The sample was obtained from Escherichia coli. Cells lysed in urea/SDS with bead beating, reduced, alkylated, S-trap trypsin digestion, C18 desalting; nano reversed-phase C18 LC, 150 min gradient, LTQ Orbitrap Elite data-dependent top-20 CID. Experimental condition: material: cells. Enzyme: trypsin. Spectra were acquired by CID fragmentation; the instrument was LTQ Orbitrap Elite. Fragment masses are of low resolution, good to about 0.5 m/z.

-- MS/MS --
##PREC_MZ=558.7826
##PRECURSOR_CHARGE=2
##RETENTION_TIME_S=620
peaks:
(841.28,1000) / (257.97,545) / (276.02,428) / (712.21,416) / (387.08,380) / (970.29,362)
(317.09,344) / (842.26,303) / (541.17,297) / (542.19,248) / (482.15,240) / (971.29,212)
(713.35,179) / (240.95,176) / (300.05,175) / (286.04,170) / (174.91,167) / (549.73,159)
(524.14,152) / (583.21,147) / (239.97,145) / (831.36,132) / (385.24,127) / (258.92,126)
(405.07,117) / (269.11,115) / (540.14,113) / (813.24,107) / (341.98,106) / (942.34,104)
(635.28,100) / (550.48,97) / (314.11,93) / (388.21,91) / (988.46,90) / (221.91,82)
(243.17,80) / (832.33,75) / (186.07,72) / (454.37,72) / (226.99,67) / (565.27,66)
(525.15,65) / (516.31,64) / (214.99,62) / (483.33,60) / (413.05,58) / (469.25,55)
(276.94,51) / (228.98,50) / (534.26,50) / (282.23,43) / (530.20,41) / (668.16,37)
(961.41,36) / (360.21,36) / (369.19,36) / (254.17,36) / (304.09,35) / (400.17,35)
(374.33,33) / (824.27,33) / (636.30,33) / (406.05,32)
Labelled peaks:
  276.02 y2
  405.07 y3
  534.26 y4
  635.28 y5
  831.36 y7
  286.04 b2
  482.15 b4
  583.21 b5
  712.21 b6
  841.28 b7
  970.29 b8
  387.08 y3-H2O
  813.24 y7-H2O
  269.11 b2-NH3
  565.27 b5-H2O
  824.27 b7-NH3
  257.97 a2
  942.34 y8-H2O or a8
  549.73 precursor-H2O++
  388.21 y3-H2O iso1
  406.05 y3 iso1
  483.33 b4 iso1
  636.30 y5 iso1
  713.35 b6 iso1
  832.33 y7 iso1
  842.26 b7 iso1
  971.29 b8 iso1
Assignment: REPVTEEEK (0.99)
Formula: C46H77N13O19
Error: +4.3 ppm
Neutral mass: 1115.551 Da